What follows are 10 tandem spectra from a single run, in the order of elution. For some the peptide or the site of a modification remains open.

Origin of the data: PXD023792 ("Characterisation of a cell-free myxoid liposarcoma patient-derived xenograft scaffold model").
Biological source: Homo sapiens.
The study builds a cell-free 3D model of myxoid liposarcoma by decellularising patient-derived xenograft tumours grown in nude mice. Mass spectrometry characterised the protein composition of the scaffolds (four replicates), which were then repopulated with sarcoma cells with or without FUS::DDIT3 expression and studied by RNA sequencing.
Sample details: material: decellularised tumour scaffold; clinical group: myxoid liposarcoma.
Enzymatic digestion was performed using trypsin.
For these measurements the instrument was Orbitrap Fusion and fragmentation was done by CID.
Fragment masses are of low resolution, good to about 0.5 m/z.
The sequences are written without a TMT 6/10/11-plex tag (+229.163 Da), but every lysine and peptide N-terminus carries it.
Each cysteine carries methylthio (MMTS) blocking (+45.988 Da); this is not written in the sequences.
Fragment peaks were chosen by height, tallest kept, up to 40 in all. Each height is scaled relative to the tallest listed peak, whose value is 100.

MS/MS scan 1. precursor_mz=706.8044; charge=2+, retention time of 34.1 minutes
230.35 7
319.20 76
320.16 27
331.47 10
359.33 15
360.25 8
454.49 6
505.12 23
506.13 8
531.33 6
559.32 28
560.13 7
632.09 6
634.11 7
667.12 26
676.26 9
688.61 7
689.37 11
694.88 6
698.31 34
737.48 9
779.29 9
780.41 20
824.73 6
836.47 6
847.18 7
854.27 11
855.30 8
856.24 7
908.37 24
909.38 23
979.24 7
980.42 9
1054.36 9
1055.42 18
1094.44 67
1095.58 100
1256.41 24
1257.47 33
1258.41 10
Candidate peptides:
1) EAECAEADSGR - 99%
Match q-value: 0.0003
Annotated peaks: y3 at 319.20, y5 at 505.12, y8 at 854.27, y10 at 1054.36, b1 at 359.33, b3 at 559.32, b5 at 779.29, b6 at 908.37, b8 at 1094.44, a3 at 531.33, y5 M+1 at 506.13, b3 M+1 at 560.13, y8 M+1 at 855.30

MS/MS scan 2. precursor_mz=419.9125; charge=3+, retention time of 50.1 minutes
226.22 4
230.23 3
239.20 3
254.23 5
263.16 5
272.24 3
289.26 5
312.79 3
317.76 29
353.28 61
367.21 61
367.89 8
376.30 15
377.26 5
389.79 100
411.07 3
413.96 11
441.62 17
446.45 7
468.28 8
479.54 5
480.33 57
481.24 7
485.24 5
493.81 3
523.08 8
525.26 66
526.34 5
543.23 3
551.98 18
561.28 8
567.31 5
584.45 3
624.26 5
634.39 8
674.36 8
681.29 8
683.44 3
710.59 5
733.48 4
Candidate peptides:
1) HLPGVCK - 99%
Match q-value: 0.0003
Annotated peaks: y1 at 376.30, y2 at 525.26, y2 2+ at 263.16, y3 at 624.26, y4 at 681.29, y5 2+ at 389.79, b2 at 480.33, b4 at 634.39, b4 2+ at 317.76, b5 at 733.48, b6 2+ at 441.62, b1 or b5 2+ at 367.21, prec-H2O 3+ at 413.96, y1 M+1 at 377.26, b2 M+1 at 481.24, y2 M+1 at 526.34

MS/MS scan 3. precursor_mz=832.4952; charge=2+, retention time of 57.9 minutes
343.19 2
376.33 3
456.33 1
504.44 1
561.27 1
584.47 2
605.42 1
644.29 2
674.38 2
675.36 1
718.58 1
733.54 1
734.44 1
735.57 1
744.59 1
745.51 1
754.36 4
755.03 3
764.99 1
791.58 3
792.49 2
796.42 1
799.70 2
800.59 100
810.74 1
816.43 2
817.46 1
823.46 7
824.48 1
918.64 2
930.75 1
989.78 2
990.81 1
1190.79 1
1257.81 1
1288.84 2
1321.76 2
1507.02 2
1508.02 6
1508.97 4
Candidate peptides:
1) LLQTM[Oxidation]NLTQK - 90%
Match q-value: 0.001
Annotated peaks: y1 at 376.33, y3 at 605.42, prec-H2O 2+ at 823.46

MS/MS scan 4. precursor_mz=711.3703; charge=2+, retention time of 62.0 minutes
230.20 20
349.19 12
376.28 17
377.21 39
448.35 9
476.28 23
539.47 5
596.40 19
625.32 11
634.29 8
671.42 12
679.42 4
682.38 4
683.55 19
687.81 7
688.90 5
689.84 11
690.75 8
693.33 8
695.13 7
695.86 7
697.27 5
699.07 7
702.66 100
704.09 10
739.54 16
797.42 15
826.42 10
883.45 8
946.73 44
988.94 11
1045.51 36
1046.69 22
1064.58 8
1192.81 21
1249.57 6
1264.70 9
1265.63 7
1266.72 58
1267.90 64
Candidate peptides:
1) FVCNSGYK - 99%
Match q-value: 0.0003
Annotated peaks: y1 at 376.28, y2 at 539.47, y3 at 596.40, y4 at 683.55, y5 at 797.42, y6 at 946.73, y7 at 1045.51, b1 at 377.21, b2 at 476.28, b3 at 625.32, b4 at 739.54, b5 at 826.42, b6 at 883.45, a1 at 349.19, a2 at 448.35, prec-H2O 2+ at 702.66, y7 M+1 at 1046.69

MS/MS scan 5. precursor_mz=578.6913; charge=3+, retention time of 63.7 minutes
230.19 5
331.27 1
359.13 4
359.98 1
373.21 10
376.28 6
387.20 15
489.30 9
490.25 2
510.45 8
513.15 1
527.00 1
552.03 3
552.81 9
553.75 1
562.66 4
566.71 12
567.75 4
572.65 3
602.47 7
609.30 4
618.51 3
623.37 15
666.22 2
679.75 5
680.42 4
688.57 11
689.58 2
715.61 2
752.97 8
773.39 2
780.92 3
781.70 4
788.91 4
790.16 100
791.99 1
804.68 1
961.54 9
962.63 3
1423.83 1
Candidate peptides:
1) EGKPCIIIK - 99%
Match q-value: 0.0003
Annotated peaks: y1 at 376.28, y2 at 489.30, y3 at 602.47, y4 at 715.61, y6 at 961.54, y8 2+ at 688.57, b3 at 773.39, b3 2+ at 387.20, b5 2+ at 510.45, b6 2+ at 566.71, b7 2+ at 623.37, prec-H2O 3+ at 572.65, y2 M+1 at 490.25, y6 M+1 at 962.63

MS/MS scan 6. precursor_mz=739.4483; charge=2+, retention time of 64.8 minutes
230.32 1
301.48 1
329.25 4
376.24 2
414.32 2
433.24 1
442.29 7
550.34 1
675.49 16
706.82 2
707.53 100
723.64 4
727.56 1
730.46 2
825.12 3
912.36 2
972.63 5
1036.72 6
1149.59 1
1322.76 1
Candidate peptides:
1) VIPVM[Oxidation]LM[Oxidation]GK - 90%
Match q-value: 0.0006
Annotated peaks: y1 at 376.24, y2 at 433.24, y7 at 1036.72, y8 at 1149.59, b1 at 329.25, b2 at 442.29, y4-H2O at 675.49, a2 at 414.32

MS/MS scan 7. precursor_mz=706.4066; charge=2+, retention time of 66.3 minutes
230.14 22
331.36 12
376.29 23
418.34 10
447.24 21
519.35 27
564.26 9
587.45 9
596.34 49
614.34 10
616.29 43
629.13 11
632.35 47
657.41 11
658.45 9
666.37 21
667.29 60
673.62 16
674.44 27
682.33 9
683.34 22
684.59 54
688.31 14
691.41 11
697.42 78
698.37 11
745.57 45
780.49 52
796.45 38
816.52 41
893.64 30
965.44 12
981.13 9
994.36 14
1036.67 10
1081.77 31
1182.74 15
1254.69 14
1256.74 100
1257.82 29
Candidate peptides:
1) TSTILACAK - 99%
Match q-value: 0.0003
Annotated peaks: y1 at 376.29, y2 at 447.24, y3 at 596.34, y4 at 667.29, y5 at 780.49, y6 at 893.64, y7 at 994.36, y8 at 1081.77, b1 at 331.36, b2 at 418.34, b3 at 519.35, b4 at 632.35, b5 at 745.57, b6 at 816.52, b7 at 965.44, b8 at 1036.67, b4-H2O at 614.34, prec-H2O 2+ at 697.42

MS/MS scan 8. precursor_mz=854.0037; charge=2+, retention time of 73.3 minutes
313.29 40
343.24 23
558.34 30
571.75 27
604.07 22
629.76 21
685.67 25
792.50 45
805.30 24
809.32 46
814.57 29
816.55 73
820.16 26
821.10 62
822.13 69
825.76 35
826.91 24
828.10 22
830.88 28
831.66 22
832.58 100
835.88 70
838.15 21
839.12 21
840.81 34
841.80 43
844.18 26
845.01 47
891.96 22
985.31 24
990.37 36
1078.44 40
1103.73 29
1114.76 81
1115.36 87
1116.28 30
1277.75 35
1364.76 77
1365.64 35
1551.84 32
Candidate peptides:
1) ISQAYVVLGSATLR - 99%
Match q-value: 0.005
Annotated peaks: y8 at 816.55, y10 at 1078.44, y12 at 1277.75, y13 at 1364.76, b1 at 343.24, b3 at 558.34, b5 at 792.50, b8 at 1103.73, prec-H2O 2+ at 845.01, y13 M+1 at 1365.64

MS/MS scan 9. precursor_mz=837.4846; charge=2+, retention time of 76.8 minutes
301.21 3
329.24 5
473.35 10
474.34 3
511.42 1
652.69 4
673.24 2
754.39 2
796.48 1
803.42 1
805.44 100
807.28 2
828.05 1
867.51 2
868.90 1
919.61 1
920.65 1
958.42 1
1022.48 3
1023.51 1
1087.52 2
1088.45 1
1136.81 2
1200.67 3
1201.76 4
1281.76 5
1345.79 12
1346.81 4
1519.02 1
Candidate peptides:
1) VPIIPM[Oxidation]FTQNIR - 60%
2) another sequence or form - 40%
Annotated peaks: y8 at 1022.48, y11 at 1345.79, b1 at 329.24, b4 at 652.69, a1 at 301.21, a3 at 511.42, y8 M+1 at 1023.51, y11 M+1 at 1346.81

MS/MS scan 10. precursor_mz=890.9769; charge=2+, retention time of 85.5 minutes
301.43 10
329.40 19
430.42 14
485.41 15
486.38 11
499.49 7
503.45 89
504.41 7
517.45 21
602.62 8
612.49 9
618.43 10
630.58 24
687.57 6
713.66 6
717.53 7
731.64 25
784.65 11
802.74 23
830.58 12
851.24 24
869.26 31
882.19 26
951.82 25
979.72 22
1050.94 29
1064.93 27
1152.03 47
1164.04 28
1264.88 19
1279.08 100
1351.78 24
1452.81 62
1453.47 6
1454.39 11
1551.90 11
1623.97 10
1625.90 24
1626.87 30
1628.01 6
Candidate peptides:
1) VTSLTACLVDQSLR - 99%
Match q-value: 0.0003
Annotated peaks: y4 at 503.45, y5 at 618.43, y6 at 717.53, y7 at 830.58, y8 at 979.72, y9 at 1050.94, y10 at 1152.03, y11 at 1264.88, y12 at 1351.78, y13 at 1452.81, b1 at 329.40, b2 at 430.42, b3 at 517.45, b4 at 630.58, b5 at 731.64, b6 at 802.74, b7 at 951.82, b8 at 1064.93, b9 at 1164.04, b10 at 1279.08, y4-H2O at 485.41, b3-H2O at 499.49, b4-H2O at 612.49, b5-H2O at 713.66, b6-H2O at 784.65, a1 at 301.43, a4 at 602.62, prec-H2O 2+ at 882.19, y4 M+1 at 504.41